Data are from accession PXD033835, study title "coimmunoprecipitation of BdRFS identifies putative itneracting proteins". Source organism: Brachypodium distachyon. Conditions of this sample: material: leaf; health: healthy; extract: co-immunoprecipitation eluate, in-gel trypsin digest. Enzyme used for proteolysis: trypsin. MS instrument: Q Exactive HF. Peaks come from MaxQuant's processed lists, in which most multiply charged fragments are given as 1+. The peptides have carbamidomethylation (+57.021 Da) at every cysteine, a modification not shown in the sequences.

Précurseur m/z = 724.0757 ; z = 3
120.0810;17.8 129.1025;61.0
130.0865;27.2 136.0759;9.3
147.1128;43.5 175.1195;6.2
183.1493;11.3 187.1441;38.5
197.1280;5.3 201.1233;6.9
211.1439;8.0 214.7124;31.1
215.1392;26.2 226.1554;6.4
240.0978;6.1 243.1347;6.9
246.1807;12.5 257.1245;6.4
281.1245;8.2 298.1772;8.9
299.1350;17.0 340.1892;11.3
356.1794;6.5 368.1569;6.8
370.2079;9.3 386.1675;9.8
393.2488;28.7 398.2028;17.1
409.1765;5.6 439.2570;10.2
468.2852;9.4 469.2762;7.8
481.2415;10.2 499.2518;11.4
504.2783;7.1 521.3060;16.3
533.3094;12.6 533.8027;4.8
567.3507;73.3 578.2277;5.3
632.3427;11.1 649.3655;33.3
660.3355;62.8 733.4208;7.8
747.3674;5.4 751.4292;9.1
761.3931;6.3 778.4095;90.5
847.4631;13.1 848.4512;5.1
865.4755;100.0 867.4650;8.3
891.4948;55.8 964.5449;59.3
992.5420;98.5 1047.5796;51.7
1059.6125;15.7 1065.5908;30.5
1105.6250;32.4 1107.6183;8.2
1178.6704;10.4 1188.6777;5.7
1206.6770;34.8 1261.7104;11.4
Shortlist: {"KPIEVPSNVTLTLEQQFVK": "99%"}
Modified residues: none
Molecular formula: C99H164N24O30
Calculated mass: 2169.2045 Da
Error: +0.3 ppm
Intensity explained: 83%
Source protein: Large ribosomal subunit protein uL6c (LOC100831674, I1H5D5)
Protein positions: 52-70
Residues the ladder does not order: K1-P2, I3-E4, P6-S7
Ion assignments: 120.08 immonium F, 129.10 y1-H2O, 130.09 y1-NH3, 147.11 y1, 183.15 PI-CO internal, 187.14 TL-CO internal, 197.13 y3^2, 201.12 VT internal, 211.14 PI internal, 215.14 TL internal, 226.16 b2, 243.13 IE internal, 246.18 y2, 257.12 QQ internal, 281.12 PSN-H2O internal, 299.14 PSN internal, 340.19 PIE internal, 368.16 EQQ-H2O internal, 386.17 EQQ internal, 393.25 y3, 398.20 VPSN internal, 439.26 PIEV internal, 468.29 b4, 499.25 LEQQ internal, 504.28 y4-NH3, 521.31 y4, 567.35 b5, 632.34 y5-NH3, 649.37 y5, 733.42 b7-H2O, 751.43 b7, 778.41 y6, 847.46 b8-H2O, 848.45 b8-NH3, 865.48 b8, 891.49 y7, 964.54 b9, 992.54 y8, 1047.58 b10-H2O, 1065.59 b10, 1105.63 y9, 1178.67 b11, 1206.68 y10, 1261.71 b12-H2O